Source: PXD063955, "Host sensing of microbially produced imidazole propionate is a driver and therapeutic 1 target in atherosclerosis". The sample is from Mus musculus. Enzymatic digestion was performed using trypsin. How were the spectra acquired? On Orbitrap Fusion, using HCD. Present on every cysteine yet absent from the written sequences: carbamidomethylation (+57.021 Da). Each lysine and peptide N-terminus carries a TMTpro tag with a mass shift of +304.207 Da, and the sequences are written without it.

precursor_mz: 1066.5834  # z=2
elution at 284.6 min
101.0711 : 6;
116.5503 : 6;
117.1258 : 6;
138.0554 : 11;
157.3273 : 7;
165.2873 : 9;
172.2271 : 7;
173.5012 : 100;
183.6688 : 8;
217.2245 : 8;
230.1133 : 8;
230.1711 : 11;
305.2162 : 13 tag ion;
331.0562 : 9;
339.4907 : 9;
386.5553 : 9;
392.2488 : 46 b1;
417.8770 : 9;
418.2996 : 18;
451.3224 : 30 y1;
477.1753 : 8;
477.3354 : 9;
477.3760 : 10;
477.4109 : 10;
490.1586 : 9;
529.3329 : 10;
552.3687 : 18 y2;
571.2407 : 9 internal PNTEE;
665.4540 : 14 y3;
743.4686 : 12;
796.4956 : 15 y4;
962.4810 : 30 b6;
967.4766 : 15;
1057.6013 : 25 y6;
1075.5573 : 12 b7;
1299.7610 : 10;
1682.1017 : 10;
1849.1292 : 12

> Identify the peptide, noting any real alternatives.
SPNTEEIFNMLTK, very strong